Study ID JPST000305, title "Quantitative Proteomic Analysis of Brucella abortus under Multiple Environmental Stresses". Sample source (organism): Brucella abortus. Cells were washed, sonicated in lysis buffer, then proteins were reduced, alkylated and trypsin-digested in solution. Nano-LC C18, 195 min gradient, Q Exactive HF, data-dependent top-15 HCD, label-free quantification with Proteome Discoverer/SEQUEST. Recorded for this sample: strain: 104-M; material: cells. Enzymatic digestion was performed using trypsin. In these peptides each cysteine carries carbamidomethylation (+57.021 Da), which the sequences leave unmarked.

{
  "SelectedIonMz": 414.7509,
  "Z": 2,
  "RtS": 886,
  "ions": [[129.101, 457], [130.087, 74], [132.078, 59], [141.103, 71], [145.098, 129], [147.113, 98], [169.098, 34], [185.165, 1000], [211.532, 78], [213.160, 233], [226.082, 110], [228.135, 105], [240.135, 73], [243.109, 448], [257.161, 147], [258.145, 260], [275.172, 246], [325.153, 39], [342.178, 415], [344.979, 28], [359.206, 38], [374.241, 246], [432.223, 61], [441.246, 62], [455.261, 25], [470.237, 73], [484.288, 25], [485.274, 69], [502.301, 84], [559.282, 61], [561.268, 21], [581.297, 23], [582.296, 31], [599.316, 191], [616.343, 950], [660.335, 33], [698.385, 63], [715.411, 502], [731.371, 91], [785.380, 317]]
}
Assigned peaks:
* 129.101 = y1-H2O
* 130.087 = y1-NH3
* 147.113 = y1
* 185.165 = a2
* 213.160 = b2
* 228.135 = QV internal
* 243.109 = NQ internal
* 257.161 = y2-H2O
* 258.145 = y2-NH3
* 275.172 = y2
* 342.178 = VNQ internal
* 374.241 = y3
* 441.246 = VNQV internal
* 455.261 = b4
* 470.237 = NQVQ internal
* 484.288 = y4-H2O
* 485.274 = y4-NH3
* 502.301 = y4
* 599.316 = y5-NH3
* 616.343 = y5
* 698.385 = y6-NH3
* 715.411 = y6
Candidate sequences: {"IVNQVQK": "99%"}
Chemical formula: C36H65N11O11 | Precursor mass error: +0.9 ppm | Intensity explained: 82% | Backbone bonds with an ion: 6 of 6 | Protein: RNA polymerase sigma factor RpoD (rpoD, Q57C32) | Protein's organism: Brucella abortus | Order not fixed by the main ion series: none